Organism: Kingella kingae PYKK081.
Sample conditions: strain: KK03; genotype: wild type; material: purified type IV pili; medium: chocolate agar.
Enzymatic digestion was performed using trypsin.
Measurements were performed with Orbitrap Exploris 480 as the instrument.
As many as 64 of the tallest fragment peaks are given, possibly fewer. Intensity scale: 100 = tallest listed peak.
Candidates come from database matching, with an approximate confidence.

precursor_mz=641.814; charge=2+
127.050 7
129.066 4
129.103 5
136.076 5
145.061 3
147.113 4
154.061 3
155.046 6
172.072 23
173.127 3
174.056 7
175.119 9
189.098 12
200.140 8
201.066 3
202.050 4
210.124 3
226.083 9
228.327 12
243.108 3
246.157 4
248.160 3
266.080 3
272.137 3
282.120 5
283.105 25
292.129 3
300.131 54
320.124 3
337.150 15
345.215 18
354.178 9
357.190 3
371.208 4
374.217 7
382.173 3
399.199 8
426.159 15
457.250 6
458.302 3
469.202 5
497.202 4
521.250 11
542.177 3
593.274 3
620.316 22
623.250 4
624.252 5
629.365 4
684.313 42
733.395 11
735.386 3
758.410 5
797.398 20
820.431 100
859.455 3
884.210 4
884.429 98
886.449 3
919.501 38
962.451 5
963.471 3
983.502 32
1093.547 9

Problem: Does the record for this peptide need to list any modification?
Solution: Yes, it has oxidation on M8.

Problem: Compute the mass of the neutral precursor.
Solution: From (m/z − 1.00728) × 2 we get 1281.613 Da.

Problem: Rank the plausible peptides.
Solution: GNQVSIYM[+15.9949]QAR (high, 99%)

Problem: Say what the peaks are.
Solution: 136.08: imm(Y), 154.06: b2-H2O+, 155.05: b2-NH3+, 172.07: b2+, 175.12: y1+, 243.11: int NQ, 246.16: y2+, 272.14: a3+, 282.12: b3-H2O+, 283.11: b3-NH3+, 300.13: b3+, 357.19: y3-NH3+, 374.22: y3+, 382.17: b4-NH3+, 399.20: b4+, 457.25: y4-CH4SO+, 469.20: b5-NH3+, 521.25: y4+, 620.32: y5-CH4SO+, 684.31: y5+, 733.40: y6-CH4SO+, 797.40: y6+, 820.43: y7-CH4SO+, 884.43: y7+, 919.50: y8-CH4SO+, 983.50: y8+, 1093.55: y9-H2O+